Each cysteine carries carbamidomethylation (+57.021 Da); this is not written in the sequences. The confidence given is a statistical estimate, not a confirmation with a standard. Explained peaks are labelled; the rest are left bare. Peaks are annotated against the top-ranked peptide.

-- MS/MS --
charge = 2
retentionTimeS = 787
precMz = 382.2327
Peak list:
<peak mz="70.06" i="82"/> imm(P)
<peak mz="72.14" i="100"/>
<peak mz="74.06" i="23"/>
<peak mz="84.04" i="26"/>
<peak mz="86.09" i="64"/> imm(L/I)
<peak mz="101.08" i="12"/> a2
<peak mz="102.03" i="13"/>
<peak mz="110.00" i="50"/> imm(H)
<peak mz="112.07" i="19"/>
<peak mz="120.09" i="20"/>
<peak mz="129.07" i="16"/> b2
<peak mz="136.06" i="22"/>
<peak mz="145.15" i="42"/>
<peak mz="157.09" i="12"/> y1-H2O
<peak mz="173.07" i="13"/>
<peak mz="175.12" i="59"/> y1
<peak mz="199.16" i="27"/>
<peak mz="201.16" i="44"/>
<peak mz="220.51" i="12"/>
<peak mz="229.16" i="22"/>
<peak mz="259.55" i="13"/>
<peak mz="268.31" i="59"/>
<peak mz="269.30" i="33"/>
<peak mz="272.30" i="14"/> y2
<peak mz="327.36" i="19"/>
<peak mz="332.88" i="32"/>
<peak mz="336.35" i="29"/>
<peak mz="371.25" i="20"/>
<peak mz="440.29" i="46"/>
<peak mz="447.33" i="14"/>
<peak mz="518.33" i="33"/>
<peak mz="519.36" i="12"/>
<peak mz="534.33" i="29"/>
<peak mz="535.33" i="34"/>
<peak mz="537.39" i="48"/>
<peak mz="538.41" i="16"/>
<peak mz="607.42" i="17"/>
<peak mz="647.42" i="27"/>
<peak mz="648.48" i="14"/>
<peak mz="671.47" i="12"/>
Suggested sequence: AGLHLPR (prob. 0.80) or none of these (prob. 0.20)

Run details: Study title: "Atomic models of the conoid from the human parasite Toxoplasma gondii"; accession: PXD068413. Derived from Toxoplasma gondii. Proteolysis was carried out with trypsin. MS/MS acquired on Orbitrap Eclipse. Expect fragment mass errors of up to 0.5 m/z.